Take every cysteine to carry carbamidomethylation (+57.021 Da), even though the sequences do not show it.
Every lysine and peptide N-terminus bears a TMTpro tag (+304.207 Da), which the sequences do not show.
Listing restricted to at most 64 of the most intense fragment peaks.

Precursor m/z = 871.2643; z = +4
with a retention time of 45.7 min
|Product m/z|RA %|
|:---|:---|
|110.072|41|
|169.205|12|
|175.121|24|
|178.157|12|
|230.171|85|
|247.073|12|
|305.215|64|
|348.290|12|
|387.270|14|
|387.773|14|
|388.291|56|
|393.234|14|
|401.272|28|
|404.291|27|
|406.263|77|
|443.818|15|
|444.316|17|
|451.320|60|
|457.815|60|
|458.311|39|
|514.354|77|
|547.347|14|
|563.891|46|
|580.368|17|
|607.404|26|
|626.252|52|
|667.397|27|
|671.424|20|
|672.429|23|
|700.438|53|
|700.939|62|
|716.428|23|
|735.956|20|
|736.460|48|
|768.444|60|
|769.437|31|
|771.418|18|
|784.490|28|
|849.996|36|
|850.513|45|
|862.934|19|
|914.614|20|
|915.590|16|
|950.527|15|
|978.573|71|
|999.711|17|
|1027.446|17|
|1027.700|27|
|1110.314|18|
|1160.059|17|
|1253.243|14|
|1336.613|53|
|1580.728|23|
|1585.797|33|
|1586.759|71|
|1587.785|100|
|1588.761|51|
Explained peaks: y1 (451.320), y2 (580.368), y3 (667.397), y4 (768.444), y6 (978.573), b4^2+ (401.272), b5 (914.614), b5^2+ (457.815), b6 (1027.700), b6^2+ (514.354), b7^2+ (563.891), b8^2+ (607.404), b10^2+ (700.438), b11^2+ (735.956), b13^2+ (849.996), b3-NH3 (671.424), b4-NH3 (784.490), a6 (999.711), intact tag (305.215), b10^2+ M+1 (700.939)
Proposed peptide: RLNIIIVSEGAIDMQNKPITSEK, 99%
Mods: only the fixed ones | Matched intensity: 41% | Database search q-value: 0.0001 | Taxon: Mus musculus | Order taken from the database: R1-I4, E9-G10, I12-D13, M14-K17, P18-I19

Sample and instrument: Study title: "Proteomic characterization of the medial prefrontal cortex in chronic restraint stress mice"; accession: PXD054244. The sample was sourced from Mus musculus. The digest was prepared with trypsin. Instrument = Orbitrap Fusion Lumos.